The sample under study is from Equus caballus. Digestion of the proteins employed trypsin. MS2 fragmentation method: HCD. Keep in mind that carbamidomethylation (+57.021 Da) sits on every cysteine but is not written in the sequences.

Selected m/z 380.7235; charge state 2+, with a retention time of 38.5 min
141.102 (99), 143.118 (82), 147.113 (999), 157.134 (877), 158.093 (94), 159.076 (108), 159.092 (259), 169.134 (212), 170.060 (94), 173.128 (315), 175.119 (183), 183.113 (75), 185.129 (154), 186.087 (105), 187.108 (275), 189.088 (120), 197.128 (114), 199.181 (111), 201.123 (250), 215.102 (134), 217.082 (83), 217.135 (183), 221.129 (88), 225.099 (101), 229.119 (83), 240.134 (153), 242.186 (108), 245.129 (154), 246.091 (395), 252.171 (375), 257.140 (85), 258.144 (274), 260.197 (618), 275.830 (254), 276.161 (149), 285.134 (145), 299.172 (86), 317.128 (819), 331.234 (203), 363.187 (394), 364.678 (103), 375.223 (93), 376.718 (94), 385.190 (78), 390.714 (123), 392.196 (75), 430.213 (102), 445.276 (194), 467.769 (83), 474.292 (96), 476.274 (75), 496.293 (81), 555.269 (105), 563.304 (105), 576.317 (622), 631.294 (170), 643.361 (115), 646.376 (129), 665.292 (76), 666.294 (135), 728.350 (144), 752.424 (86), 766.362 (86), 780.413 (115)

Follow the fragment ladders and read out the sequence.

The precursor has m/z 380.7235 and charge 2+, which gives a neutral mass of 759.432 Da.

y series, read from the C-terminus, beginning at water plus a proton (19.018):
y1 147.113: +128.095 = K
y2 260.197: +113.084 = L/I
y3 331.234: +71.037 = A
y4 445.276: +114.042 = N
y5 576.317: +131.041 = M
The gap from the last y ion to the whole peptide (MH+) is 184.12, which corresponds to a gap that may be A + L/I (this step gives no order)

b ions, from the N-terminus, starting at a proton (1.007):
b2 185.129: +184.122 = a gap that may be A + L/I (this step gives no order)
b4 430.213: +245.084 = a gap that may be M + N (this step gives no order)
Last b ion to whole peptide (MH+, less water): 312.22 = maybe R + R

Result: {184.122}MNALK, incomplete where a mass is shown. I and L are not distinguished.

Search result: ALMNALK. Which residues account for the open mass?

- AL: calculated 184.121, observed 184.122
The peptide's calculated mass is 759.431 Da.

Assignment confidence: almost certain, 98%
Labelled peaks:
147.113  y1
157.134  a2
185.129  b2
242.186  y2-H2O
260.197  y2
299.172  internal NAL
317.128  internal MNA
331.234  y3
430.213  b4
445.276  y4
576.317  y5